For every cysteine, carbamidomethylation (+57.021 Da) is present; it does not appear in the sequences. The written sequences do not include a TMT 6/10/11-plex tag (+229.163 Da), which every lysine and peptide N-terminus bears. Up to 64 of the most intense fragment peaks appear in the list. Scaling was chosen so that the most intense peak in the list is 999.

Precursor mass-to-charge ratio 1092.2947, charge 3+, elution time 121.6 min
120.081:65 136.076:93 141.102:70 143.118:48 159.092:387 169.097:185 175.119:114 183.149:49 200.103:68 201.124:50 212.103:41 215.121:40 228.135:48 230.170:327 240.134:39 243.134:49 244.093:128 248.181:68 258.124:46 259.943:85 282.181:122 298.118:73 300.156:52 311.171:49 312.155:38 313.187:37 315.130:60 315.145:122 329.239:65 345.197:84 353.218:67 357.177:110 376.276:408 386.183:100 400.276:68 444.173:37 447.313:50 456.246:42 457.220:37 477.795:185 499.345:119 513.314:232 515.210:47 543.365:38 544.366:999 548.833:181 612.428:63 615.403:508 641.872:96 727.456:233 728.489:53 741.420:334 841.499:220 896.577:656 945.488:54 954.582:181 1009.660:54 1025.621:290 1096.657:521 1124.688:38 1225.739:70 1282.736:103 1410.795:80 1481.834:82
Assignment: VAVLDGGLAAWQAIGGELVTDIPAIAPAK
Reliability: almost certain, 99%
Modifications: only the fixed ones | Elemental formula: C145[13C]8H250N34[15N]2O42 | Error: -3.7 ppm | Matched intensity: 76% | Bonds covered: 21 of 28 | Neutral mass: 3273.862 Da
Fragment matches: 376.276 = y1 +K | 447.313 = y2 +A | 544.366 = y3 +P | 615.403 = y4 +A | 728.489 = y5 +I | 896.577 = y7 +PA | 1009.660 = y8 +I | 1124.688 = y9 +D | 1225.739 = y10 +T | 329.239 = b1 +V | 400.276 = b2 +A | 499.345 = b3 +V | 612.428 = b4 +L | 727.456 = b5 +D | 841.499 = b7 +GG | 954.582 = b8 +L | 1025.621 = b9 +A | 1096.657 = b10 +A | 1282.736 = b11 +W | 1410.795 = b12 +Q | 1481.834 = b13 +A | 141.102 = PA-CO internal | 169.097 = PA internal | 200.103 = QA internal | 201.124 = VT internal | 228.135 = GGL internal | 240.134 = APA internal | 243.134 = EL internal | 244.093 = GGE internal | 258.124 = AW internal | 282.181 = IPA internal | 300.156 = GEL internal | 313.187 = QAI internal | 315.145 = WQ internal | 353.218 = PAIA internal | 357.177 = IGGE internal | 386.183 = AWQ internal | 457.220 = AAWQ internal | 159.092 = imm(W) | 230.170 = cleaved tag

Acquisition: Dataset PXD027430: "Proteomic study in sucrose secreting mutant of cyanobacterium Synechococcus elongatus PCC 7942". The sample was prepared from Synechococcus elongatus PCC 7942 = FACHB-805. Sample conditions: strain: PCC 7942. The sample was digested using trypsin. Run on Q Exactive HF.